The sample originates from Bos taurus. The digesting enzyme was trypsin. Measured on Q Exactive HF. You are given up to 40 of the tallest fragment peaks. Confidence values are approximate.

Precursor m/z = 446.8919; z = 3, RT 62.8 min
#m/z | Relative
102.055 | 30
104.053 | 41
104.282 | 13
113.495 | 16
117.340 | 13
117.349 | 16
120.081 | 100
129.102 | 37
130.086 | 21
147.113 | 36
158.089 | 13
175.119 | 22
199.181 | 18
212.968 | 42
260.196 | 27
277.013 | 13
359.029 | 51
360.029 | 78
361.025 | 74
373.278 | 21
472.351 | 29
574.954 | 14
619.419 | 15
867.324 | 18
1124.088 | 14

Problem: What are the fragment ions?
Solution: 147.113: y1 +K | 260.196: y2 +I | 373.278: y3 +I | 472.351: y4 +V | 619.419: y5 +F | 867.324: b7 | 129.102: y1-H2O | 130.086: y1-NH3 | 102.055: E immonium | 104.053: M immonium | 120.081: F immonium

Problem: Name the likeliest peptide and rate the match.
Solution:
  TDMENEFVIIK 0.99

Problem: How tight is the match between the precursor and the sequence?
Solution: The m/z should be 446.8918 in theory, so the error is +0.1 ppm.